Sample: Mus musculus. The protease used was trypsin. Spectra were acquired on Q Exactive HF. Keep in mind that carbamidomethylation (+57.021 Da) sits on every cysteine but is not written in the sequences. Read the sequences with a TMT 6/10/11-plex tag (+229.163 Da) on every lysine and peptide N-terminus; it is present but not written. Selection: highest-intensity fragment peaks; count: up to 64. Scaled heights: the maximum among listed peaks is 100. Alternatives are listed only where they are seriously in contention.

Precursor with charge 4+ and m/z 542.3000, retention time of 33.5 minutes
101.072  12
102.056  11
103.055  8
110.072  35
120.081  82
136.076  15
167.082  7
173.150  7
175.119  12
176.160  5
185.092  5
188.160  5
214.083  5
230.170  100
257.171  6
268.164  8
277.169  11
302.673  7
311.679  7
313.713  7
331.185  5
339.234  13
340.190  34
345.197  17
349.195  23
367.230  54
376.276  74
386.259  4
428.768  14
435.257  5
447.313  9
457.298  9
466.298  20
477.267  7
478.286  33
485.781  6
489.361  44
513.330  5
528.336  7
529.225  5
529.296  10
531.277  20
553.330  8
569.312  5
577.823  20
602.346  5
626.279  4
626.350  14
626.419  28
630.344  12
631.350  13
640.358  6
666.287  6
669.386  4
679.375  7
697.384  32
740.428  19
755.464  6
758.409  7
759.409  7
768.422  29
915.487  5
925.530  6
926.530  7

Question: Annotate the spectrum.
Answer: 376.276 y(1); 489.361 y(2); 626.419 y(3); 313.713 y(3)^2+; 755.464 y(4); 435.257 y(5)^2+; 485.781 y(6)^2+; 529.296 y(7)^2+; 577.823 y(8)^2+; 626.350 y(9)^2+; 367.230 b(1); 466.298 b(2); 553.330 b(3); 277.169 b(3)^2+; 640.358 b(4); 697.384 b(5); 349.195 b(5)^2+; 768.422 b(6); 915.487 b(7); 477.267 y(6)-NH3^2+; 569.312 y(8)-NH3^2+; 268.164 b(3)-H2O^2+; 311.679 b(4)-H2O^2+; 679.375 b(5)-H2O; 340.190 b(5)-H2O^2+; 339.234 a(1); 669.386 a(5); 740.428 a(6); 167.082 internal PS-H2O; 185.092 internal PS; 529.225 internal PSTNE; 626.279 internal PPSTNE; 666.287 internal PSTNEH; 102.056 immonium E; 110.072 immonium H; 120.081 immonium F; 230.170 cleaved tag

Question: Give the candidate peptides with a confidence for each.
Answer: HVSSGAFPPSTNEHLK 0.99

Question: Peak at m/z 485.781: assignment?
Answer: The peak at m/z 485.781 comes from y(6)^2+, that is, the last 6 residues (TNEHLK), charge 2+.

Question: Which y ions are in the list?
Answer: y1, y2, y3, y4, y5, y6, y7, y8 and y9.